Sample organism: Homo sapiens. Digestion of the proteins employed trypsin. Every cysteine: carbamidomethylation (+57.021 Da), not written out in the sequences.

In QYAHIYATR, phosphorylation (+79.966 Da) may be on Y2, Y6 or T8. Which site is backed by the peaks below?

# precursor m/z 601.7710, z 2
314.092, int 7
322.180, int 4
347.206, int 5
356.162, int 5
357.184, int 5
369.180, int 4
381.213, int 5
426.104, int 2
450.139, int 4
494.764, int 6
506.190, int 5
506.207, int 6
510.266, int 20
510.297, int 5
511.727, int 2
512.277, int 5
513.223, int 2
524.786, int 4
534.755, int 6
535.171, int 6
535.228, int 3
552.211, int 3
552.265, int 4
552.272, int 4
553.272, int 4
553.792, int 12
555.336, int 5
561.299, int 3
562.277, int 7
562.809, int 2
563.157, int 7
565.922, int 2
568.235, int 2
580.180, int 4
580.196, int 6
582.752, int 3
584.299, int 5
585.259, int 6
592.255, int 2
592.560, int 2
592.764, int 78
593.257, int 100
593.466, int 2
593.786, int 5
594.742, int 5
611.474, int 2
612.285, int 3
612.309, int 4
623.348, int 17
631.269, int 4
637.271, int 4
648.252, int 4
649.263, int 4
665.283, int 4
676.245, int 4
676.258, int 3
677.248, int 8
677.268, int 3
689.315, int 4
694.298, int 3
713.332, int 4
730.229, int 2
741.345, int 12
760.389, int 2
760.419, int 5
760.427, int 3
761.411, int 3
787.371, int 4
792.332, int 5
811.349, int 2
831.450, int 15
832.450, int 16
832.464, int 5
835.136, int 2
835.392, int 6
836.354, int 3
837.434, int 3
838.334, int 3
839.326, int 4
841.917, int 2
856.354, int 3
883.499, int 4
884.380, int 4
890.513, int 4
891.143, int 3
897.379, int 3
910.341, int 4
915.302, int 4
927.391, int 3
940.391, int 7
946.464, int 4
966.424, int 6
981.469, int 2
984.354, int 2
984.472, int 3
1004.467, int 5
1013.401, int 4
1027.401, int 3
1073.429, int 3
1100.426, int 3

The modification is placed on Y2, which gives QY(ph)AHIYATR. There is a fit between y4 at 510.266, y5 at 623.348 and y7 at 831.450 and Y2, and none between y4 at 510.266, y5 at 623.348 and y7 at 831.450 and Y6. Take y4 at 510.266, y5 at 623.348 and y7 at 831.450: this evidence fits Y2 and not T8.

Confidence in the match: near certain
Annotated peaks: y3 at 347.206 | y4 at 510.266 | y5 at 623.348 | y6 at 760.419 | y7 at 831.450 | b4 at 580.196 | b6 at 856.354 | b7 at 927.391 | b3-NH3 at 426.104 | b4-NH3 at 563.157 | b5-NH3 at 676.245 | b6-H2O at 838.334 | b6-NH3 at 839.326 | b7-NH3 at 910.341 | b8-NH3(2+) at 506.207 | prec-H2O(2+) at 592.764 | prec-NH3(2+) at 593.257 | y7 M+1 at 832.450